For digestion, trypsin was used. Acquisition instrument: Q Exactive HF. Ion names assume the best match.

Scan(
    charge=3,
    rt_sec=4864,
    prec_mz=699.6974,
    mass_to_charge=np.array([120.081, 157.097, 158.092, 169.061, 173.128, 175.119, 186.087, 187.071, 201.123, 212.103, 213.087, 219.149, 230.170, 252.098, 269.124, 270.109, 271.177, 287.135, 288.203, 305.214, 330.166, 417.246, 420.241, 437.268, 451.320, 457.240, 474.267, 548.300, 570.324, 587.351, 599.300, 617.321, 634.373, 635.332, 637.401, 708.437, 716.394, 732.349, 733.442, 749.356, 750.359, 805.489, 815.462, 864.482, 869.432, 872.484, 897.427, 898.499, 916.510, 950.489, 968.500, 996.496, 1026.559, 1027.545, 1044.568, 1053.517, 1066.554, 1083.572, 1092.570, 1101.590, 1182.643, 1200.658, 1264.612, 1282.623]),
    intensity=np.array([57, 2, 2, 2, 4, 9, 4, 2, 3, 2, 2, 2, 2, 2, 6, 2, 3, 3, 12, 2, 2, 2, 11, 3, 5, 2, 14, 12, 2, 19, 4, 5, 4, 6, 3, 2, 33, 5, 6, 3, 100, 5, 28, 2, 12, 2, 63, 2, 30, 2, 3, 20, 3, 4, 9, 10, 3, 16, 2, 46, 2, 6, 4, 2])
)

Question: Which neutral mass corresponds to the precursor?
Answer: The neutral mass is 2096.070 Da, from (m/z − 1.00728) × 3.

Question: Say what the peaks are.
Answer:
y1+ +R	175.119
y2+ +L	288.203
y3+ +E	417.246
y4+ +G	474.267
y5+ +L	587.351
y6+ +E	716.394
y7+ +V	815.462
y8+ +T	916.510
y9+ +Q	1044.568
y10+ +G	1101.590
y11+ +V	1200.658
b1+ +(tmtpro)-D	420.241
b2+ +Q	548.300
b3+ +S	635.332
b4+ +D	750.359
b5+ +F	897.427
b6+ +V	996.496
b7+ +G	1053.517
b9+ +QT	1282.623
y1-NH3+	158.092
y2-NH3+	271.177
y4-NH3+	457.240
y5-NH3+	570.324
y8-H2O+	898.499
y9-H2O+	1026.559
y9-NH3+	1027.545
y10-H2O+	1083.572
y11-H2O+	1182.643
b3-H2O+	617.321
b4-H2O+	732.349
b9-H2O+	1264.612
a5+	869.432
a6+	968.500
internal VG	157.097
internal GE-H2O	169.061
internal TV-CO	173.128
internal GQ	186.087
internal GE	187.071
internal TV	201.123
internal GQT-H2O	269.124
internal GQT	287.135
internal TVE	330.166
immonium F	120.081
whole tag	305.214

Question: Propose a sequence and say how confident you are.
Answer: (tmtpro)-DQSDFVGQTVELGELR - 99%
Probable second peptide in the scan: (tmtpro)-TEVVMNNLSPAWK(tmtpro), charge 3, m/z 699.73; its peaks: y1+ 451.320, b3+ 634.373, y2+ 637.401, y3+ 708.437, b4+ 733.442, y4+ 805.489, b5+ 864.482, b7+ 1092.570